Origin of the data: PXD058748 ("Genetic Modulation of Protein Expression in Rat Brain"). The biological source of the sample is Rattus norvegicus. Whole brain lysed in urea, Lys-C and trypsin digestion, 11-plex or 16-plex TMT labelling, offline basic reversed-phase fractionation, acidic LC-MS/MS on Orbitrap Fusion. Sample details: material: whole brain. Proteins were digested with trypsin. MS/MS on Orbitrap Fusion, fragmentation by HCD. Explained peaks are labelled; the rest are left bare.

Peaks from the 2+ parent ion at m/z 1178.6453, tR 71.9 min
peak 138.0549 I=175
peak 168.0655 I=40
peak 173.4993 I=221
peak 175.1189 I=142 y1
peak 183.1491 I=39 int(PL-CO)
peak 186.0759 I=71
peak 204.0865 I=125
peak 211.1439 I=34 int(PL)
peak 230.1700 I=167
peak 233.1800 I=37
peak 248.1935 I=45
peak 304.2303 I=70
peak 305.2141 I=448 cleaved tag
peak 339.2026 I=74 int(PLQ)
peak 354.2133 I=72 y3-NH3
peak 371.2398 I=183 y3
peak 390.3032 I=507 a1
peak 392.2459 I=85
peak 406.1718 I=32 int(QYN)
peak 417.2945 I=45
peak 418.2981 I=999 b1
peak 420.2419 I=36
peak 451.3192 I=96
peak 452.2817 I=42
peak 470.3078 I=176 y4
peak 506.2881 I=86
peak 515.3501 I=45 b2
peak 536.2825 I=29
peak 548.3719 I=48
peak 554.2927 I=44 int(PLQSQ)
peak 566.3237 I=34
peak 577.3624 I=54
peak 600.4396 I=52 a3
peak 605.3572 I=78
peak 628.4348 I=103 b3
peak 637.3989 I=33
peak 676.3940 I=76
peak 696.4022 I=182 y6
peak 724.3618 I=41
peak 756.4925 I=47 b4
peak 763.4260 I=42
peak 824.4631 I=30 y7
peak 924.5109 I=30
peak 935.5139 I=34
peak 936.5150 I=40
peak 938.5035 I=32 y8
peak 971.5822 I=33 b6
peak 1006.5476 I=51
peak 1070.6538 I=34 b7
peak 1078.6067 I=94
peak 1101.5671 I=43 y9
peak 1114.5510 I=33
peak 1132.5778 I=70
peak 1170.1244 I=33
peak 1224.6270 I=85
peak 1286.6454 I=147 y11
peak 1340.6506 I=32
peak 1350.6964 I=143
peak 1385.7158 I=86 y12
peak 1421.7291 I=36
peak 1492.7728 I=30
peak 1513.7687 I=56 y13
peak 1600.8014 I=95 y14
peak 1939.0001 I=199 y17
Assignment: [TMTpro]-LPLQSQVGQYNQPEVPVR, probability 0.99
Theoretical neutral mass: 2355.2871 Da | Explained intensity: 61% | Bond coverage: 14 of 17 | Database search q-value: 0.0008 | From protein: Transcription factor 20 (Tcf20, A0A8I5YBI4) | Protein positions: 370-387 | Observed mass: 2355.276 Da